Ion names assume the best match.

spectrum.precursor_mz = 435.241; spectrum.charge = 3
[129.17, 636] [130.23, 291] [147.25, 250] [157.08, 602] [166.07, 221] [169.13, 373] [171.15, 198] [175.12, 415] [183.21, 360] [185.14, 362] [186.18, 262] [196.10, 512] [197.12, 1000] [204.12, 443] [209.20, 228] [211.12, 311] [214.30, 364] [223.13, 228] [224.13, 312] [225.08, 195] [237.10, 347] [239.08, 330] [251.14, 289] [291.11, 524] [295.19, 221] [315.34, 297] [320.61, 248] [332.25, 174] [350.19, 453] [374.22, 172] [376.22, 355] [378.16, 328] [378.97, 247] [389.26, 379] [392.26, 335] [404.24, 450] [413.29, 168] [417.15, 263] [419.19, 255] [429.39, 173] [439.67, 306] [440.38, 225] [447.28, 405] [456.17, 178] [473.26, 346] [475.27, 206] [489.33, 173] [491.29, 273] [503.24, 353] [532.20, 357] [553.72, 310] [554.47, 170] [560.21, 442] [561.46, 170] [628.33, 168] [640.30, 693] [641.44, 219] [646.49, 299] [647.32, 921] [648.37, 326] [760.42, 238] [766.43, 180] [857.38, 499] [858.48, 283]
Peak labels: y1-H2O 157.08 | a2 169.13 | y1 175.12 | b2 197.12 | b4++ 224.13 | y6-H2O++ 315.34 | y9+++ 332.25 | y3 376.22 | b4 447.28 | y4 473.26 | y5 560.21 | y6 647.32 | y6 M+1 648.37 | y7 760.42 | y8 857.38 | y8 M+1 858.48
Interpretation: PVIHPLSSPSNR, probability 0.90; or QLAGGMVSLKSGR, probability 0.05
Chemical formula: C57H94N18O17
Monoisotopic mass: 1302.7044 Da
Backbone bonds with an ion: 9 of 11

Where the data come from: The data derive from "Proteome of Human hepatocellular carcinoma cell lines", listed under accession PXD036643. Sample origin: Homo sapiens. Conditions of this sample: run type: fraction series; strain: HCCLM3; material: cultured cells; health: hepatocellular carcinoma; medium: DMEM with 10% fetal bovine serum; extract: whole-cell lysate tryptic peptides, high-pH reversed-phase fractionated; fraction: 6. The enzyme used for digestion was trypsin. MS/MS on Q Exactive HF, fragmentation by HCD. Fragment tolerance: 0.5 m/z.